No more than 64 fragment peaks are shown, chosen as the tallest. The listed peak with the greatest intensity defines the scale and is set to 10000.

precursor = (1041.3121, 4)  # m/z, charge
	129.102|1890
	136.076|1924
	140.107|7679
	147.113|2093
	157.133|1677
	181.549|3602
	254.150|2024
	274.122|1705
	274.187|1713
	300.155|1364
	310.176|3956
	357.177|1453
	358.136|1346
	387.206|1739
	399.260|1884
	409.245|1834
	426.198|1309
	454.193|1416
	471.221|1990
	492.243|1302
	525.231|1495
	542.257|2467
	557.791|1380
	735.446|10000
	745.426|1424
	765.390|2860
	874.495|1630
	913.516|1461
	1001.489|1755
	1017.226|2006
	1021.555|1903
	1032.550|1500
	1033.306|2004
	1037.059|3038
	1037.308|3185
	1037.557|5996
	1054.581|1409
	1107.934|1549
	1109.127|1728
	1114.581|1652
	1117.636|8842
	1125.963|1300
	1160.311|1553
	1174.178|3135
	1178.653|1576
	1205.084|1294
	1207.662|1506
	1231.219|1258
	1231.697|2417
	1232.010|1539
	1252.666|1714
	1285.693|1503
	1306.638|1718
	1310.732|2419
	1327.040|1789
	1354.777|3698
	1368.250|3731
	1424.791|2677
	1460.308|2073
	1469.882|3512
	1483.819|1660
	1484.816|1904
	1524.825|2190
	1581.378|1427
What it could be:
* K[+56.0262]DGNASGTTLLEALDC[+57.0215]ILPPTRPTDKPLRLPLQDVYK (prob. 0.85)
* anything else (prob. 0.15)
Monoisotopic mass: 4161.2144 Da
Mass error: +1.2 ppm
Intensity explained: 63%
Bonds covered: 18 of 36
Observed mass: 4161.219 Da
Order not fixed by the main ion series: K1-D2, G7-T8, T9-L10, C16-I17, P19-D25, K26-D34
Fragment annotation:
735.45: y12++
1117.64: y19++
1037.56: precursor-NH3++++ 2nd isotope
310.18: y2
1368.25: y23++
1469.88: y12
1037.31: precursor-NH3++++ isotope
1174.18: y20++
1037.06: precursor-NH3++++
1424.79: y24++
542.26: b5
1310.73: y22++
1524.83: y26++
147.11: y1
1460.31: y25++
471.22: b4
136.08: Imm-Y
129.10: y1-H2O
409.25: y3
1001.49: b10
387.21: internal-C[+57.0215]IL
1109.13: y19-NH3++
274.12: internal-C[+57.0215]I
157.13: a1
1114.58: b11
1178.65: y31+++
1207.66: y32+++
525.23: b5-NH3
357.18: b3
1581.38: y27++
745.43: y19+++
454.19: b4-NH3
1054.58: y27+++
557.79: b11++
300.16: b2
358.14: internal-DGNA
492.24: b10-H2O++
1125.96: y29+++

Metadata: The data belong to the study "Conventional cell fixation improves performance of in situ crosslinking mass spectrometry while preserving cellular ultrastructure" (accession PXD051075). Species in the dataset: Escherichia coli and Homo sapiens. The sample: strain: A549; material: cells; treatment: no fixation; dose: 1 mM labeling reagent; time: 30 min labeling; medium: Ham's F-12K with 10% FBS. Enzyme used for proteolysis: trypsin. Instrument and fragmentation method: Orbitrap Eclipse, HCD.